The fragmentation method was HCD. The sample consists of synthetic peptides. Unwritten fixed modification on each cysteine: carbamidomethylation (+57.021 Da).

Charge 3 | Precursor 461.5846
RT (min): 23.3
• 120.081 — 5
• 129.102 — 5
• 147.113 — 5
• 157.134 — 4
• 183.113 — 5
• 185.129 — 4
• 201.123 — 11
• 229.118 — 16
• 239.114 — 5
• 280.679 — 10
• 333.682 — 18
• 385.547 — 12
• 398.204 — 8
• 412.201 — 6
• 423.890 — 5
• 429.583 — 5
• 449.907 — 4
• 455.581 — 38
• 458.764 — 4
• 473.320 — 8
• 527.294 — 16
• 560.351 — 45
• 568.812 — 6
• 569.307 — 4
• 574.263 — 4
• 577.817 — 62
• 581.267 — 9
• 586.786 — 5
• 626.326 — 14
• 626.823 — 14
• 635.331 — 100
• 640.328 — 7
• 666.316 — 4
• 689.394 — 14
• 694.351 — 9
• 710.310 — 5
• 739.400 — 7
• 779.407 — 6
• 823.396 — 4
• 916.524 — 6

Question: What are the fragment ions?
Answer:
y1: 147.113
y4: 473.320
y5: 560.351
y5++: 280.679
y6: 689.394
y8: 916.524
y8++: 458.764
y9++: 527.294
y10++: 577.817
y10+++: 385.547
y11++: 635.331
y11+++: 423.890
b2: 229.118
b5: 581.267
b6: 694.351
b7: 823.396
b7++: 412.201
y1-H2O: 129.102
y10-H2O++: 568.812
y10-NH3++: 569.307
y11-H2O++: 626.326
y11-NH3++: 626.823
a2: 201.123
p-H2O+++: 455.581
TH internal: 239.114

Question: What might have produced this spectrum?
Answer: LDTHNLESGRLK [99%]